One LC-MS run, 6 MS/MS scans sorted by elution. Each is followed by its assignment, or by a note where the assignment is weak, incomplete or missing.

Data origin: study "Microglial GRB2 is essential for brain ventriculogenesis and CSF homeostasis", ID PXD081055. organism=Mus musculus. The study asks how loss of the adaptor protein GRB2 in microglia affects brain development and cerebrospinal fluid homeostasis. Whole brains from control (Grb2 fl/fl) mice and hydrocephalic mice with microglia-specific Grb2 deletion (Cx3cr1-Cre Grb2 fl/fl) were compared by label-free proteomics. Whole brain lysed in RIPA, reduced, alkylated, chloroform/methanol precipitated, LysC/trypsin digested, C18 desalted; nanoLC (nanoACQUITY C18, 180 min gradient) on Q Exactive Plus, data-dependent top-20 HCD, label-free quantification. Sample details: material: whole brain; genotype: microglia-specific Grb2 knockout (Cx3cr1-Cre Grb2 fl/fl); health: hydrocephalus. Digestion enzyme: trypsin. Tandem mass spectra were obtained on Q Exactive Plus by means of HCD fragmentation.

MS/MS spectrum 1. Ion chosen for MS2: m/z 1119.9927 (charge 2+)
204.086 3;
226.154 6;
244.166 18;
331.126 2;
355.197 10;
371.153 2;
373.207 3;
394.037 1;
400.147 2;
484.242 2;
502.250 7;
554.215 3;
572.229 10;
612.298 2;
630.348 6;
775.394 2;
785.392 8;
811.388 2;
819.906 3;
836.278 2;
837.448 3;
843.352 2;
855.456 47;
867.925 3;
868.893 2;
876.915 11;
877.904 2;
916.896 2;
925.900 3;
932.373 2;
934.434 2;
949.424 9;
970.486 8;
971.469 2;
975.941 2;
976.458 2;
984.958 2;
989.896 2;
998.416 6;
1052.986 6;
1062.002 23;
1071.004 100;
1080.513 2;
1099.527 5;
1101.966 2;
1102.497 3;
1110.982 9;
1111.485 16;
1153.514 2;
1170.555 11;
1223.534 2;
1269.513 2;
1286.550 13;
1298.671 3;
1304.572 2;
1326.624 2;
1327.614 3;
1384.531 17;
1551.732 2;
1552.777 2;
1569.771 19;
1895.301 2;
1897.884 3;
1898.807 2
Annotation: -
Proposed peptide: unassigned

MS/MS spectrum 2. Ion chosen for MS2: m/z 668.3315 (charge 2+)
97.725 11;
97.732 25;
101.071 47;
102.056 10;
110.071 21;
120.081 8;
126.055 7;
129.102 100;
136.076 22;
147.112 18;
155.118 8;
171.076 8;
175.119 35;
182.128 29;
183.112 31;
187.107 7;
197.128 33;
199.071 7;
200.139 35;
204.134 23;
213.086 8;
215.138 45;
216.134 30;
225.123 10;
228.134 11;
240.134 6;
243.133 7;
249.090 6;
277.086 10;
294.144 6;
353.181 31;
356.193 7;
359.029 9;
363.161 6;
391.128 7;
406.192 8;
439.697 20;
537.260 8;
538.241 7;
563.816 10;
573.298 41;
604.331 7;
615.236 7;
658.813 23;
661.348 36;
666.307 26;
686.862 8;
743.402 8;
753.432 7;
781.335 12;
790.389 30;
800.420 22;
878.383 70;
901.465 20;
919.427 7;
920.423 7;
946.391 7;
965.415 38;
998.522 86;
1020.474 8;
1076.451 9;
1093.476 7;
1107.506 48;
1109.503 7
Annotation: 175.12 y1+; 604.33 y5+; 661.35 y6+; 790.39 y7+; 919.43 y8+; 1020.47 y9+; 1107.51 y10+; 228.13 b2+; 101.07 a1+; 200.14 a2+; 658.81 p-H2O++; 102.06 immonium E; 920.42 y8+ isotope
Proposed peptide: QVSTEEGMNLAR picked at isotope +1 (confidence 90%)
PTMs: none
Calculated mass: 1333.6296 Da
Explained intensity: 24%
Source protein: GTP-binding protein Rit2 (Rit2, P70425)
Taxon: Mus musculus
Order not fixed by the main ion series: Q1-V2, M8-A11

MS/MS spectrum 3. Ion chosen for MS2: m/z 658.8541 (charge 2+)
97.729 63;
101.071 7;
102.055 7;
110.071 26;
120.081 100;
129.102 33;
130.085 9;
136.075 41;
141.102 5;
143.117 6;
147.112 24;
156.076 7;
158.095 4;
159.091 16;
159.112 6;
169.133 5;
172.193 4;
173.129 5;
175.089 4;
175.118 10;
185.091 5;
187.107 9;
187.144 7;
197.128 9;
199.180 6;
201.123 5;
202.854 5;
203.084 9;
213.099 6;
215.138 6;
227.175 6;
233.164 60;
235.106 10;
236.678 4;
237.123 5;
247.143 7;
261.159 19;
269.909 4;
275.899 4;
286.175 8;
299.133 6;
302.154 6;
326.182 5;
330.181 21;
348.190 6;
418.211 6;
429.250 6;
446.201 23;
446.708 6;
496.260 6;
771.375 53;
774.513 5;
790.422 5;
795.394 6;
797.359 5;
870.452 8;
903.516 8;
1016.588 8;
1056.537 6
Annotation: 156.08 y1+; 213.10 y2+; 326.18 y3+; 771.38 y7+; 870.45 y8+; 1056.54 y10+; 261.16 b2+; 348.19 b3+; 330.18 b3-H2O+; 429.25 b4-H2O+; 233.16 a2+; 159.11 internal SV-CO; 169.13 internal VP-CO; 173.13 internal IS-CO; 185.09 internal PS; 187.11 internal SV; 197.13 internal VP; 201.12 internal IS; 286.18 internal SVV; 299.13 internal PSN; 446.20 internal PSNF; 110.07 immonium H; 120.08 immonium F
Proposed peptide: FISVVPSNFIGH (confidence 99%)
PTMs: none
Calculated mass: 1315.6925 Da
Mass error: +0.9 ppm
Explained intensity: 52%
Order not fixed by the main ion series: F1-I2, P6-F9

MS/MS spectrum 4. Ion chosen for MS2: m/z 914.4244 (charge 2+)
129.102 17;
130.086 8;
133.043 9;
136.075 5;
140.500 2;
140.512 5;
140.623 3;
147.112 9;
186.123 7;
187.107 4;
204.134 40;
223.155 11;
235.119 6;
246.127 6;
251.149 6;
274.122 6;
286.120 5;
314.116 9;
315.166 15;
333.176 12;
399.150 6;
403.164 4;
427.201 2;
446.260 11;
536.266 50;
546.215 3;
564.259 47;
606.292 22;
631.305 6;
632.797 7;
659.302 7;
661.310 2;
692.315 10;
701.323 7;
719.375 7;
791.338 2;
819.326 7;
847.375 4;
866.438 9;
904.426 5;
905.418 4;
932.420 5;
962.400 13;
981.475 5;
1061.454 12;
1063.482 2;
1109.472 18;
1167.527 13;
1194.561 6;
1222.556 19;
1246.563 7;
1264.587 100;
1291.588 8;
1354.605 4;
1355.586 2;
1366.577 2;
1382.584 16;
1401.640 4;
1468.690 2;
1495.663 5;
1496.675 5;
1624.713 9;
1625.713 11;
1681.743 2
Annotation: 147.11 y1+; 204.13 y2+; 333.18 y3+; 446.26 y4+; 606.29 y5+; 719.38 y6+; 866.44 y7+; 981.48 y8+; 1167.53 y10+; 1264.59 y11+; 632.80 y11++; 1401.64 y12+; 701.32 y12++; 314.12 b3+; 427.20 b4+; 564.26 b5+; 661.31 b6+; 847.38 b8+; 962.40 b9+; 1109.47 b10+; 1222.56 b11+; 1382.58 b12+; 1495.66 b13+; 1624.71 b14+; 1681.74 b15+; 129.10 y1-H2O+; 130.09 y1-NH3+; 186.12 y2-H2O+; 187.11 y2-NH3+; 315.17 y3-H2O+; 1246.56 y11-H2O+; 692.32 y12-H2O++; 286.12 a3+; 536.27 a5+; 1194.56 a11+; 905.42 p-H2O++; 223.16 internal IH-CO; 235.12 internal HP; 246.13 internal LC[Carbamidomethyl]-CO; 251.15 internal IH; 274.12 internal LC[Carbamidomethyl]; 399.15 internal PGED; 403.16 internal C[Carbamidomethyl]LE; 546.22 internal PGEDF; 659.30 internal PGEDFL; 133.04 immonium C(cam); 1496.68 b13+ isotope; 1625.71 b14+ isotope
Proposed peptide: C[Pyro-carbamidomethyl]GIIHPGEDFLC[Carbamidomethyl]LEGK (confidence 35%); else C[Pyro-carbamidomethyl]GILHPGEDFLC[Carbamidomethyl]LEGK (confidence 35%)

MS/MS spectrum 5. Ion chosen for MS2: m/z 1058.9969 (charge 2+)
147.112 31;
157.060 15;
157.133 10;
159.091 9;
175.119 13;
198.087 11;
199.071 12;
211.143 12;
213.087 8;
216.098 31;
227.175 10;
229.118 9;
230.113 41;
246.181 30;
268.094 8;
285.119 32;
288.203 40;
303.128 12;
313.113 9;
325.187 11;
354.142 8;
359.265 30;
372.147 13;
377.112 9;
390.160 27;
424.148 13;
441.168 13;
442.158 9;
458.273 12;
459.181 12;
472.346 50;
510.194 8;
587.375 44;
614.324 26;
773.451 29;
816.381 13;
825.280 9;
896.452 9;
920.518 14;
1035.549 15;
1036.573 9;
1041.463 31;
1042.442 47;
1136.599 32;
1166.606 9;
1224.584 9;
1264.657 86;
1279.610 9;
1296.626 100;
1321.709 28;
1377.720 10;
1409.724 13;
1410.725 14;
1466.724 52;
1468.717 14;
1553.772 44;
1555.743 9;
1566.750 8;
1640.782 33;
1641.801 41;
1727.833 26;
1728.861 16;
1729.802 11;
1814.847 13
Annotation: 147.11 y1+; 246.18 y2+; 359.27 y3+; 472.35 y4+; 587.38 y5+; 773.45 y6+; 920.52 y7+; 1035.55 y8+; 1136.60 y9+; 1296.63 y10+; 1409.72 y11+; 1466.72 y12+; 1553.77 y13+; 1640.78 y14+; 1727.83 y15+; 1814.85 y16+; 303.13 b3+; 390.16 b4+; 1279.61 y10-NH3+; 157.06 b2-H2O+; 285.12 b3-H2O+; 372.15 b4-H2O+; 459.18 b5-H2O+; 198.09 internal SQ-H2O; 216.10 internal SQ; 227.18 internal LL; 229.12 internal DL; 377.11 internal C[Carbamidomethyl]TD; 159.09 immonium W; 1410.73 y11+ isotope
Proposed peptide: SSQSSSSGIC[Carbamidomethyl]TDFWDLLVK (confidence 99%)
PTMs: carbamidomethylation on C10
Calculated mass: 2115.9783 Da
Mass error: +0.5 ppm
Explained intensity: 56%
Source protein: E3 ubiquitin-protein ligase HUWE1 (Huwe1, Q7TMY8)
Taxon: Mus musculus
Order not fixed by the main ion series: S1-Q3

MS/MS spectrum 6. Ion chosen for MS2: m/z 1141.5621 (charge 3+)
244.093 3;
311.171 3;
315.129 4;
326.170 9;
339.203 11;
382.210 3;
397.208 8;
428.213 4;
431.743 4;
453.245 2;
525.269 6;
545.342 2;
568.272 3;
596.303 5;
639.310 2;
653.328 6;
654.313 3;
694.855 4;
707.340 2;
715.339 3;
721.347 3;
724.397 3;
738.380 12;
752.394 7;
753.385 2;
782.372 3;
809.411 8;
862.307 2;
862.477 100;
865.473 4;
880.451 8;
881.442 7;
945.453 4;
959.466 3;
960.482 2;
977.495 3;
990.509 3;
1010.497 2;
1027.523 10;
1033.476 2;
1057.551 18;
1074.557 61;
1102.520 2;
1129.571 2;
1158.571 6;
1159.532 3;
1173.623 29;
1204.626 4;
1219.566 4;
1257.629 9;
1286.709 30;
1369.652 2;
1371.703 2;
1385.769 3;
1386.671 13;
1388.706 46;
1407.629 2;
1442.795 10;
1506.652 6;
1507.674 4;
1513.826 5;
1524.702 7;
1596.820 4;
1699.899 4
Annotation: 960.48 y8+; 1057.55 y9+; 1204.63 y10+; 1388.71 y12+; 694.86 y12++; 1524.70 b15+; 1371.70 y12-NH3+; 990.51 y18-NH3++; 1506.65 b15-H2O+
Proposed peptide: SSMPAGSVTHYGYSVPLDALPSFPETLAEELR picked at isotope +1 (confidence 60%)